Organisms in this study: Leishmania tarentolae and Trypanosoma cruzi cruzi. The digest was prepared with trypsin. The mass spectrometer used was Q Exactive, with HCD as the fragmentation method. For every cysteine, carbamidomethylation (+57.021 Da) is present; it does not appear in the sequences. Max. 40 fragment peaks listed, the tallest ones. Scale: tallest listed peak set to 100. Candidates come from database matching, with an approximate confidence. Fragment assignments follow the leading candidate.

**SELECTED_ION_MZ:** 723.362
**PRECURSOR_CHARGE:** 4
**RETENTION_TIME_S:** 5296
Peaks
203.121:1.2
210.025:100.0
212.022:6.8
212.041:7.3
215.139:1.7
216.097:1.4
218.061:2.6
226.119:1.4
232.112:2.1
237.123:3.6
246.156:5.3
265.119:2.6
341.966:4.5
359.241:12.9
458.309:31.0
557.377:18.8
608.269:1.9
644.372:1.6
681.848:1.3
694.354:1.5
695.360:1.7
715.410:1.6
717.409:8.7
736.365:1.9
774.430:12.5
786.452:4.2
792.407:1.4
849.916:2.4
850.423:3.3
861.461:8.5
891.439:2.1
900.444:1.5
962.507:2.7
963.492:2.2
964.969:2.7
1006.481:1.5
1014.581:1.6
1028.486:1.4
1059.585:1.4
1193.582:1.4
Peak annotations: 246.156 y2 +AR | 359.241 y3 +L | 458.309 y4 +V | 557.377 y5 +V | 717.409 y6 +C | 774.430 y7 +G | 861.461 y8 +S | 962.507 y9 +T | 265.119 b2 +YT | 608.269 b5 +NTQ | 736.365 b6 +K | 1059.585 b9 +PII | 792.407 b13++ | 849.916 b14++ +D | 900.444 b15++ +T | 964.969 b16++ +E | 891.439 b15-H2O++ | 1006.481 b17-H2O++ | 237.123 a2 | 216.097 internal TN | 218.061 internal GC | 850.423 b14++ iso1
Top hit: YTNTQKPIICHNLDTETSGCVVLAR - confident
Molecular formula: C122H200N36O41S2
Explained intensity: 48%
Bond coverage: 15 of 24
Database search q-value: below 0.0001
Measured neutral mass: 2889.419 Da